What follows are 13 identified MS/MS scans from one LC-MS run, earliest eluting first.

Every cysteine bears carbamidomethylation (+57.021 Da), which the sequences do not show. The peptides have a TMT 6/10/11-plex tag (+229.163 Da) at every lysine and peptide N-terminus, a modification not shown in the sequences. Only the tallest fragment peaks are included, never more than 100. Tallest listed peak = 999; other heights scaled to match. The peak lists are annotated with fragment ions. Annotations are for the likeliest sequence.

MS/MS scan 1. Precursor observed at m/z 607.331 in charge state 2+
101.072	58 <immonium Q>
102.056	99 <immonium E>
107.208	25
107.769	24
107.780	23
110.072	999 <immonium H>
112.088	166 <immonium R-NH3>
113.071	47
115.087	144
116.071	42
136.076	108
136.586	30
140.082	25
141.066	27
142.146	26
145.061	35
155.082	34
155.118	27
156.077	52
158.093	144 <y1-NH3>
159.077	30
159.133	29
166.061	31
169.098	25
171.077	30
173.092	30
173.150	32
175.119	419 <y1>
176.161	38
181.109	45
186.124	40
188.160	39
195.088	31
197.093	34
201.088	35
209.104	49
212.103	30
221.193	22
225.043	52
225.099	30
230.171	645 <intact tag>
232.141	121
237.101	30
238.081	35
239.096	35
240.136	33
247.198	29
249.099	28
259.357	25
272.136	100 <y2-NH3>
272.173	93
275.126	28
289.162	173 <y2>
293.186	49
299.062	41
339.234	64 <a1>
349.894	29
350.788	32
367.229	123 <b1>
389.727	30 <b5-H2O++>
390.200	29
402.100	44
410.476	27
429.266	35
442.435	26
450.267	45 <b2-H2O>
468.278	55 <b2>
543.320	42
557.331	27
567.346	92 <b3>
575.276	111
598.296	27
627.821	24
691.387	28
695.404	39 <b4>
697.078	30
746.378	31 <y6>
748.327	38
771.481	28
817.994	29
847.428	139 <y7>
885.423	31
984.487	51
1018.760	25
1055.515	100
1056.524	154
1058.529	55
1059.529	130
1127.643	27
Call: HTVQTENR (almost certain, 98%)

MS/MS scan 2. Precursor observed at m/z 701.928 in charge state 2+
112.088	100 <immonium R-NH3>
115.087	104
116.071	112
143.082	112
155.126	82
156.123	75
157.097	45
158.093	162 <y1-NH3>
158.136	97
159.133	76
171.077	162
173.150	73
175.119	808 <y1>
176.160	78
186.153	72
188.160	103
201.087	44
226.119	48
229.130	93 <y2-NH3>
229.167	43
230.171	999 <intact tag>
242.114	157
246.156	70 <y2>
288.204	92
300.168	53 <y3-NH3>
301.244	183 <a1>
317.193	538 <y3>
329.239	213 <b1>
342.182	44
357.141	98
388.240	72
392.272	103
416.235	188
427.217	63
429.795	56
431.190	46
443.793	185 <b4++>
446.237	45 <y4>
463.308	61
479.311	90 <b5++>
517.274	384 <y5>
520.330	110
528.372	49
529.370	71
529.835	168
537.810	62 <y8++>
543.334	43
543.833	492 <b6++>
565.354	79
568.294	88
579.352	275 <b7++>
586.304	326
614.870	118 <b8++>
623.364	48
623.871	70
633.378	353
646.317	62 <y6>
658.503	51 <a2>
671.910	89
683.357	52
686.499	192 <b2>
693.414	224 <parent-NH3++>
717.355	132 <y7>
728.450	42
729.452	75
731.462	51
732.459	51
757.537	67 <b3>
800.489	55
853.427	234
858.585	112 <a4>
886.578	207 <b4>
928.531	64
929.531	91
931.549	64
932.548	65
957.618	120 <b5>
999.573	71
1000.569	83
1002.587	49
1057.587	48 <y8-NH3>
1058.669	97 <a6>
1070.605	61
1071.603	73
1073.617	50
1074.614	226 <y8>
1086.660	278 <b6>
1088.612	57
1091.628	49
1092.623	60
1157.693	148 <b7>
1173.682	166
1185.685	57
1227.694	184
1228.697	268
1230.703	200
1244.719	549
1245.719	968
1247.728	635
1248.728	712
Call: VKAEAEAAR (almost certain, 99%)

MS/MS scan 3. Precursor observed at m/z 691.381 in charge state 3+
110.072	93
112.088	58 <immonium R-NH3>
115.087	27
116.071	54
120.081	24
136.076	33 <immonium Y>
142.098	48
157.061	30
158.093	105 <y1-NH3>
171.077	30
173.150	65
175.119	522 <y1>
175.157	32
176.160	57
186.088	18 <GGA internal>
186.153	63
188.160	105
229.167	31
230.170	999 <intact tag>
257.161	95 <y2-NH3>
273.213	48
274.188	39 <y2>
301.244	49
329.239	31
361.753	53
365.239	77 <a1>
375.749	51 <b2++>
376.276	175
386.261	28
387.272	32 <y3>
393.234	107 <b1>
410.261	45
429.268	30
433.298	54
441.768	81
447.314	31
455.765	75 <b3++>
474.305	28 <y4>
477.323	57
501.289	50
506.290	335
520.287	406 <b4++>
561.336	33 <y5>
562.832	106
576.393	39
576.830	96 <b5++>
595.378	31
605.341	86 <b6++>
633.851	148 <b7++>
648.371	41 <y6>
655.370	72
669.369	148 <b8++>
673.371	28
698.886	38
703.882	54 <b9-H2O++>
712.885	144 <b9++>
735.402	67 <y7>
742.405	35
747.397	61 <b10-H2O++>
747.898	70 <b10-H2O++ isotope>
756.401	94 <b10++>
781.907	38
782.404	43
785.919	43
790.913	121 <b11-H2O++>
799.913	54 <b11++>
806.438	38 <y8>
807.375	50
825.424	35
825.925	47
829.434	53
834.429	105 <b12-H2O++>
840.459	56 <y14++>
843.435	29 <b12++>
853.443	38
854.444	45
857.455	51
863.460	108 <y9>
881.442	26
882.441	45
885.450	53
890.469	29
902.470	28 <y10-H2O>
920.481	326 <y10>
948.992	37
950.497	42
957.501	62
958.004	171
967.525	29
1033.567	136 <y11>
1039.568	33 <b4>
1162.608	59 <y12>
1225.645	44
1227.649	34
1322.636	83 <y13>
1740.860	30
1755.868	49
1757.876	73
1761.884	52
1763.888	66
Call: YKCEIGGASSSSIVR (almost certain, 99%)

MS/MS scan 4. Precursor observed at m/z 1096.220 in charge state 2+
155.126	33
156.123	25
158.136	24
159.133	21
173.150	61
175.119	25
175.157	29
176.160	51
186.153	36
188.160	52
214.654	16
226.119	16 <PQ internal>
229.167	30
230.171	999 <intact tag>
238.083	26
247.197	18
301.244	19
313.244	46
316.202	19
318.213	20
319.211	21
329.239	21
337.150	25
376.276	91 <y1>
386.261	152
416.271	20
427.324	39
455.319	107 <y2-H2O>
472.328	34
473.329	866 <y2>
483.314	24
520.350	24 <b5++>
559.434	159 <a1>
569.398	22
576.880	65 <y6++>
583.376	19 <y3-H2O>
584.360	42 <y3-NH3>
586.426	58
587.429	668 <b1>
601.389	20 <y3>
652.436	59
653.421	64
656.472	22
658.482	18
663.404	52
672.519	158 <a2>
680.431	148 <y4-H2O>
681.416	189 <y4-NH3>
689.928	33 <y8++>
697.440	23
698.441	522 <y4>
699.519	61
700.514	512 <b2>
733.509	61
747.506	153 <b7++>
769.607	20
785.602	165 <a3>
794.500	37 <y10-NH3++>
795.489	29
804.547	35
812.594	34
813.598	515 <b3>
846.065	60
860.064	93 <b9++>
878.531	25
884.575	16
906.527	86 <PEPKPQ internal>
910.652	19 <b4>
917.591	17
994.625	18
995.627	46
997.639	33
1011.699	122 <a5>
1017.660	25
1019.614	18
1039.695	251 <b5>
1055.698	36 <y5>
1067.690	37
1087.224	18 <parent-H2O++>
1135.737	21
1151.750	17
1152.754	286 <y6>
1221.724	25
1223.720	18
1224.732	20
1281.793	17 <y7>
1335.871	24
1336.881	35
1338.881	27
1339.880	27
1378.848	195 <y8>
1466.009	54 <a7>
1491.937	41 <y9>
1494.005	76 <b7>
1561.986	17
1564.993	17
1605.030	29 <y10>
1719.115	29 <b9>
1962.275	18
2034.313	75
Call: KLLPEPKPQPK (highly likely, 90%)

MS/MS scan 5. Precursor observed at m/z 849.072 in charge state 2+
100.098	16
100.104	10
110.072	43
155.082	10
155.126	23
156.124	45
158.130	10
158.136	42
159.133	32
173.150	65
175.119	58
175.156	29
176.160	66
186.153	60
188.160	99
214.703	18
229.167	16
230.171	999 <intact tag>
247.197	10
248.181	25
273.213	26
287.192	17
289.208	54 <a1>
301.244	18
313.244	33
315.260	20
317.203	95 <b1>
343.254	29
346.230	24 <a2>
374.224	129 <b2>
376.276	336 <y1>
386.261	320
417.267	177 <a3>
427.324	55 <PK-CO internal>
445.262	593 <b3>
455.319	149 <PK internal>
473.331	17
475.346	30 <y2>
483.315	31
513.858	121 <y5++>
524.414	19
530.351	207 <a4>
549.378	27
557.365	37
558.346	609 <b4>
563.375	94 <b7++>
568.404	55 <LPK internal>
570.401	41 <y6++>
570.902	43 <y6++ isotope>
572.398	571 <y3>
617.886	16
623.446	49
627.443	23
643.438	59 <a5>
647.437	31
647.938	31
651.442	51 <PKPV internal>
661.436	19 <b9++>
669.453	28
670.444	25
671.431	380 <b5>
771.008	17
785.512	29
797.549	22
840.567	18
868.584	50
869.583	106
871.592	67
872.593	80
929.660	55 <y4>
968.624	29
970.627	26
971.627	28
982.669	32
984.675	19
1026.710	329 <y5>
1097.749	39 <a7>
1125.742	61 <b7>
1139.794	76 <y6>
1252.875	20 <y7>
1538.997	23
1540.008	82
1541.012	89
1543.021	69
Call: SGAILPKPVK (almost certain, 99%)

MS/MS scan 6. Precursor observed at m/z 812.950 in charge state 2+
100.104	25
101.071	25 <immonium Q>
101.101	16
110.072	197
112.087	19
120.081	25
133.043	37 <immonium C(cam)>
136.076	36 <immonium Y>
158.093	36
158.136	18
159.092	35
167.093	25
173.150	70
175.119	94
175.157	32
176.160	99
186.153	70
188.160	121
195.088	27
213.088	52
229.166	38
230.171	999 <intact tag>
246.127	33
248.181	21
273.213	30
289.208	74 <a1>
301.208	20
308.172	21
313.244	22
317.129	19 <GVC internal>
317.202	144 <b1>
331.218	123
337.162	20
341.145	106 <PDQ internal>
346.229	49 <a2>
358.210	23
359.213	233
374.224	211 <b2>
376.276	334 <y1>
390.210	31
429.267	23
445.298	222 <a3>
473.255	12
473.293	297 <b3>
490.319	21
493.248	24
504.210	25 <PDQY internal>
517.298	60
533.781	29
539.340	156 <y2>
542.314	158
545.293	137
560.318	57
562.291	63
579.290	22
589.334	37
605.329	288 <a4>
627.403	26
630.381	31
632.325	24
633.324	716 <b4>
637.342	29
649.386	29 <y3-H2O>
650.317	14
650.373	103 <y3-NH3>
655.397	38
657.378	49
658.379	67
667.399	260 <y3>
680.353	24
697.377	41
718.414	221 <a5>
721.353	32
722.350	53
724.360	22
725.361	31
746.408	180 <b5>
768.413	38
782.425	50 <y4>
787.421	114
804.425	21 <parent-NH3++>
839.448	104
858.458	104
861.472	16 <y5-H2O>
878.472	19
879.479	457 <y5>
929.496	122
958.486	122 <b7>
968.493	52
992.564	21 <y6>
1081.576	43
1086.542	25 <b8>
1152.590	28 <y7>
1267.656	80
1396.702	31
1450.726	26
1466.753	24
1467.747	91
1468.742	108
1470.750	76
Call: SGVCIPDQYK (highly likely, 90%)

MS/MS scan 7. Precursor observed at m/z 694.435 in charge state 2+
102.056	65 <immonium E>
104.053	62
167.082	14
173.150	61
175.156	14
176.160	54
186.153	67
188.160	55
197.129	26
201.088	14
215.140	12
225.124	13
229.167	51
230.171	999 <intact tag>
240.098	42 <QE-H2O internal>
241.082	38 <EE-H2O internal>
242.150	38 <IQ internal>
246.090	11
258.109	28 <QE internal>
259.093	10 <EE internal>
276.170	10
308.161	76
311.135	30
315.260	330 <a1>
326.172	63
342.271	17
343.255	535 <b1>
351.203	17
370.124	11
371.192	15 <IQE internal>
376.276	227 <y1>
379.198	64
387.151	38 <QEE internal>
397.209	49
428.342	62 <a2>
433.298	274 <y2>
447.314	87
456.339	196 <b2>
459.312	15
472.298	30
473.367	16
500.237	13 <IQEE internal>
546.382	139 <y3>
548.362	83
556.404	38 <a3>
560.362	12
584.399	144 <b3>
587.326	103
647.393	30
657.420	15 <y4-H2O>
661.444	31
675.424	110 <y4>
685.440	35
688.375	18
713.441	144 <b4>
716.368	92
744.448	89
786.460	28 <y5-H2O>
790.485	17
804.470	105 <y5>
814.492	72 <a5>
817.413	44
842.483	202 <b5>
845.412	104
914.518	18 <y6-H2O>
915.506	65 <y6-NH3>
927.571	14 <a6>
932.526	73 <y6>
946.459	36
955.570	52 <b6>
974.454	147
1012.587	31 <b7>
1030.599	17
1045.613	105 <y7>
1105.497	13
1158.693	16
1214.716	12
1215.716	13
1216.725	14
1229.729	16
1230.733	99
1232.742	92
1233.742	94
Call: LIQEELGK (almost certain, 99%)
Probably mixed in: LEDEEEMNAELTAK/3 at m/z 694.02, with 447.31 (y2); 472.30 (b2); 548.36 (y3); 587.33 (b3); 661.44 (y4); 716.37 (b4); 790.49 (y5); 845.41 (b5); 974.45 (b6); 1105.50 (b7)

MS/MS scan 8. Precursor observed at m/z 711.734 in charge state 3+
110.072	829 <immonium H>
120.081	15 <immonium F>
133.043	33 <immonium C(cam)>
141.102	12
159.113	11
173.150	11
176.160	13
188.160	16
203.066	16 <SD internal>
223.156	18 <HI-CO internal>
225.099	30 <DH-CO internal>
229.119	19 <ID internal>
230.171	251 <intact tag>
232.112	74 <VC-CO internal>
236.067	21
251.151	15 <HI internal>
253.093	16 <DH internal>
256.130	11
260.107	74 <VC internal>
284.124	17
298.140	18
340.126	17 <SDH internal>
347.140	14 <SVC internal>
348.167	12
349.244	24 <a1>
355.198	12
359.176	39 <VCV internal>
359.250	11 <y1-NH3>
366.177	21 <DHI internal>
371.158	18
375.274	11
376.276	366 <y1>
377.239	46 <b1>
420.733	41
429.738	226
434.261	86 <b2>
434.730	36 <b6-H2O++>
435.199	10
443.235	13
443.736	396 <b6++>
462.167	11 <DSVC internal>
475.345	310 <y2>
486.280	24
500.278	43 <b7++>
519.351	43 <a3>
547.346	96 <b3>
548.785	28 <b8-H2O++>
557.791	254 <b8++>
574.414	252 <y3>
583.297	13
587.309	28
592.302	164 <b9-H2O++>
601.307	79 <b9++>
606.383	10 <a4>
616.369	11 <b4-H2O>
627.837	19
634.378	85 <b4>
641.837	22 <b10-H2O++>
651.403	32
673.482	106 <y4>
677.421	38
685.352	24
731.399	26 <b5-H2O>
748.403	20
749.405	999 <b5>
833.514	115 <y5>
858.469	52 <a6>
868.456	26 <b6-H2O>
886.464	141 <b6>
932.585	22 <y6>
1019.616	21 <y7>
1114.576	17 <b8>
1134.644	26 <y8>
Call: FGISDHIDSVCVVVK (almost certain, 99%)

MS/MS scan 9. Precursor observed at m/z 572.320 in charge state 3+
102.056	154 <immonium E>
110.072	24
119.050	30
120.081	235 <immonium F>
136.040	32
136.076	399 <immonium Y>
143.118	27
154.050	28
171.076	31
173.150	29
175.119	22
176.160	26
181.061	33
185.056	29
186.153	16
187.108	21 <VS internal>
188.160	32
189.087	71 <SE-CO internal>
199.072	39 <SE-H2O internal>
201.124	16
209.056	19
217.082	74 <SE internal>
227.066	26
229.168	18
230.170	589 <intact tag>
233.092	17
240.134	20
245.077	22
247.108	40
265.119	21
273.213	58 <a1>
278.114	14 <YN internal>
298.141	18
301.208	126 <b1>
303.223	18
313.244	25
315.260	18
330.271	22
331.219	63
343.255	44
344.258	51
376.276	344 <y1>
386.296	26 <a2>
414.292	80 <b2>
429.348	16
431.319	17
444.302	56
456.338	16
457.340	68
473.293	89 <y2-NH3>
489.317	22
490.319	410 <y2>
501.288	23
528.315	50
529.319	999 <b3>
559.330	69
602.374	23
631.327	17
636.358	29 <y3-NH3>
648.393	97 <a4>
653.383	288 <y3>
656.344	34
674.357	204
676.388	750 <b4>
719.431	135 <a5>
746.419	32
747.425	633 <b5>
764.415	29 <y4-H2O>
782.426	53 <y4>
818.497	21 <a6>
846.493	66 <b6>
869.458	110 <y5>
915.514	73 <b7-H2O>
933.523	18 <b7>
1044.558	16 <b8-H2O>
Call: ALDFAVSEYNK (almost certain, 99%)

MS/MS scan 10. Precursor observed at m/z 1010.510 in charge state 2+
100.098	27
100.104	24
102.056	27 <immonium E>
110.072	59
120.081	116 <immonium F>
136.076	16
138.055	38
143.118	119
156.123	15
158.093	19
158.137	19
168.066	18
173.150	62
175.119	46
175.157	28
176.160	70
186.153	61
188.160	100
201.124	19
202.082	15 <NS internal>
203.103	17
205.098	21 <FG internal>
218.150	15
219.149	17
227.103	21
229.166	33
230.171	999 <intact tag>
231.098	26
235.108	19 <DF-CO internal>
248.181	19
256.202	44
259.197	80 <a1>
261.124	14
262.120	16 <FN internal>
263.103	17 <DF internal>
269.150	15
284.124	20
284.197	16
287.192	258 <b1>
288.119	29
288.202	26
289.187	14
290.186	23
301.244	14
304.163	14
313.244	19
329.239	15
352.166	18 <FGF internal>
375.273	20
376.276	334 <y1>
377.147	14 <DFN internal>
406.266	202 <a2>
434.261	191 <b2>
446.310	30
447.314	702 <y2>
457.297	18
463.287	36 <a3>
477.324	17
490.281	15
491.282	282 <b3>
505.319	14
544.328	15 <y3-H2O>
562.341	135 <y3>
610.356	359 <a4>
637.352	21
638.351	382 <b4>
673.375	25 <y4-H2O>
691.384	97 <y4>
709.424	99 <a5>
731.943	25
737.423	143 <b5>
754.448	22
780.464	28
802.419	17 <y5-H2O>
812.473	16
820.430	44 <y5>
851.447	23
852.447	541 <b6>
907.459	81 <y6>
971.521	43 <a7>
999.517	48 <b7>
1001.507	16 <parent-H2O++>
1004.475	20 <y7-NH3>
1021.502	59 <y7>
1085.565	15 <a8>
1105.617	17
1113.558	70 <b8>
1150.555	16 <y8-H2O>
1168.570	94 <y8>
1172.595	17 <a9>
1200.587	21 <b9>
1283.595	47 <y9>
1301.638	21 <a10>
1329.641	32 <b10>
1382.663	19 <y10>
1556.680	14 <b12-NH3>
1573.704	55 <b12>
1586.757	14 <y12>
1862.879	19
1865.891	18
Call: GFGFVDFNSEEDAK (almost certain, 99%)

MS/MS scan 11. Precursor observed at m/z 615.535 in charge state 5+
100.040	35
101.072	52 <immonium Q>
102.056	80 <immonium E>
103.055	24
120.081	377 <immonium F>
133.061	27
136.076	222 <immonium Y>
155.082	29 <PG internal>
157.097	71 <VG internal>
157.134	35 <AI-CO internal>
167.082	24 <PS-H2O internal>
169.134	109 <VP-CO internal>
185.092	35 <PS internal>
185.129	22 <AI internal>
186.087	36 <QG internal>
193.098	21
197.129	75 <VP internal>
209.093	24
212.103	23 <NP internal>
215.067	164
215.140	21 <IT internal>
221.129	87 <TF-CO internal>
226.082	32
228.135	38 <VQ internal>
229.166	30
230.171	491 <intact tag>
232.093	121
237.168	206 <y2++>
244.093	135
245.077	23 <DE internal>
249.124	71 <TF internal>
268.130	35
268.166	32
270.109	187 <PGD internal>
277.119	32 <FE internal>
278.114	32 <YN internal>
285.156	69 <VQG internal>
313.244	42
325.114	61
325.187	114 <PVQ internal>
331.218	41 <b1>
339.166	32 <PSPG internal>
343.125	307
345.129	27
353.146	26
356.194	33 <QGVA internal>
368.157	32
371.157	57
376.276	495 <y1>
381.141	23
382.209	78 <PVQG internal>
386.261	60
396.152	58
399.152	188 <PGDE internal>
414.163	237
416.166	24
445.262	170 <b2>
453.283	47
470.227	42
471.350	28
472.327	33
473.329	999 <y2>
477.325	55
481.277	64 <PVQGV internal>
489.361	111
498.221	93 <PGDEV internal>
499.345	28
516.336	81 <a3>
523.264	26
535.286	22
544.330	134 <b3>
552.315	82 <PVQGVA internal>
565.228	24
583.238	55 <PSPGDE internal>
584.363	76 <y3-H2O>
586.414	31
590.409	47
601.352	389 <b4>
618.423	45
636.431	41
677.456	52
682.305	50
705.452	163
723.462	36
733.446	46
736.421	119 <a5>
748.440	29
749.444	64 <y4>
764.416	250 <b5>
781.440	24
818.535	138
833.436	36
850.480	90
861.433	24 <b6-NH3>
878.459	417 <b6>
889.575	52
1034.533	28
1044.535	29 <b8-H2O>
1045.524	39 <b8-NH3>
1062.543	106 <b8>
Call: TNVGYNPSPGDEVPVQGVAITFEPK (highly likely, 90%)

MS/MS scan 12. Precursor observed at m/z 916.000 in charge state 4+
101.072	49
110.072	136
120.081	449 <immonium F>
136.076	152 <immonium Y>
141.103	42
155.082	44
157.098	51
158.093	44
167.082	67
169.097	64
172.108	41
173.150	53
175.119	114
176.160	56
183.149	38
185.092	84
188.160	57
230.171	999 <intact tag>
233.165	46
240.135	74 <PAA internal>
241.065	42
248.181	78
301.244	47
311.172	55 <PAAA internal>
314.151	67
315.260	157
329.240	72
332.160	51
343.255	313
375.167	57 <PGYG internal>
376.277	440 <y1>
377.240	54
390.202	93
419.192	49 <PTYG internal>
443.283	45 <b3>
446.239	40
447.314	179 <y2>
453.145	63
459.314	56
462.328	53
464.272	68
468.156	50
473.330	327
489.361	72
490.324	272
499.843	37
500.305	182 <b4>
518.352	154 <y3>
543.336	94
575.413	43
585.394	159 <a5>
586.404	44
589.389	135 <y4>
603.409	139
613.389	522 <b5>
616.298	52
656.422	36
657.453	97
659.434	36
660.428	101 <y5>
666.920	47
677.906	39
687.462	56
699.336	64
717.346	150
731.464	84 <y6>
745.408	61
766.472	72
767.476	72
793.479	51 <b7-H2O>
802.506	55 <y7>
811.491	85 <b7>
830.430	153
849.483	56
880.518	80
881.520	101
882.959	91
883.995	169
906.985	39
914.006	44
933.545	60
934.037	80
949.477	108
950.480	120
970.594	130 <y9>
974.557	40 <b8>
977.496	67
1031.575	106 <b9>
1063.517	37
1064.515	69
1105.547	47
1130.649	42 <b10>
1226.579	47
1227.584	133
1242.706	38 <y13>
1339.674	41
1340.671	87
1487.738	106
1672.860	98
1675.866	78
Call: GGVGIPTYGVGAGGFPGYGVGAGAGLGGASPAAAAAAAK (highly likely, 90%)
Probably mixed in: CPETLFQPSFIGMESAGIHETTYNSIM(ox)K/4 at m/z 916.46, with 616.30 (b3); 717.35 (b4); 830.43 (b5); 977.50 (b6)

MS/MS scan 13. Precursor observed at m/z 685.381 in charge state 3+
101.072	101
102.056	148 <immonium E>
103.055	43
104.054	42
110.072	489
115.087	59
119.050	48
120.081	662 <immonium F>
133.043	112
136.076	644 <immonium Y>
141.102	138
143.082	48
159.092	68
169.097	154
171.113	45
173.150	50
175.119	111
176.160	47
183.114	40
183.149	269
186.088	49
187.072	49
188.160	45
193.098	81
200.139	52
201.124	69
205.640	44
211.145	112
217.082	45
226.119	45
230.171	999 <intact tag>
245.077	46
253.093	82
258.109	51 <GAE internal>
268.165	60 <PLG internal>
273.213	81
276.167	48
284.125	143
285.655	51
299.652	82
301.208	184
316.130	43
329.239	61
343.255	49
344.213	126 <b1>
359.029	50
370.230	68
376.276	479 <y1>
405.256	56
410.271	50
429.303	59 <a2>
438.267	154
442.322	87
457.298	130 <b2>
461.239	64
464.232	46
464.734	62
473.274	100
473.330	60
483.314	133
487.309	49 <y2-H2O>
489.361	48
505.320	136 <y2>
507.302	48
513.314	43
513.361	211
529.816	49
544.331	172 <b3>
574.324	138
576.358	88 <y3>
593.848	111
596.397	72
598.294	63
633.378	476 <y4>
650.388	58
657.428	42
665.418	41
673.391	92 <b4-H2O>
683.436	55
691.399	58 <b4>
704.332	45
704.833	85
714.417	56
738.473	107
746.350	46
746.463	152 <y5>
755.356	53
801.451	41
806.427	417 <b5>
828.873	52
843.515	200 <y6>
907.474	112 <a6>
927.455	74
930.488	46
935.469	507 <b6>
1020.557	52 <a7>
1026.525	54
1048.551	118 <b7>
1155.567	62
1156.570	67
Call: NLSFDELYPLGAEK (almost certain, 99%)

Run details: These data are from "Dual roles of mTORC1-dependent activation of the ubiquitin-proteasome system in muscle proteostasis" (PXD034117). Sample organism: Mus musculus. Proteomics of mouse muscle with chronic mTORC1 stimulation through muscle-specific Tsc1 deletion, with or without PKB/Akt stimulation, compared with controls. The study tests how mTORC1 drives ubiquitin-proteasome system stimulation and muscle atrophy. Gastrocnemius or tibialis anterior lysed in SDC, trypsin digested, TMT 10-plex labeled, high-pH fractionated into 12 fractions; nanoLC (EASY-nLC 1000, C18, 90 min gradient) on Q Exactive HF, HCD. Sample details: material: skeletal muscle. The proteins had been digested by trypsin. Instrument: Q Exactive HF.